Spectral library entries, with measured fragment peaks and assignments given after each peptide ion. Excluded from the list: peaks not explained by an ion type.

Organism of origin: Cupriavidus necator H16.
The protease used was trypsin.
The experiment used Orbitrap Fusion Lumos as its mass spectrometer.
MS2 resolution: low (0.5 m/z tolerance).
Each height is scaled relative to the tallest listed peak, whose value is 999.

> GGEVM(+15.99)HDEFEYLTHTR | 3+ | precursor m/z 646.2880
175.12 205 y(1)
226.03 205 b(3)-H2O
413.27 240 y(3)
514.22 999 y(4)
515.06 277 y(4) isotope
627.23 525 y(5)
789.29 387 y(12)-NH3++ or y(12)-H2O++
790.30 631 y(6)
871.18 317 b(8)
901.34 198 y(7)-H2O
1147.33 315 b(10)
ID confidence: 99%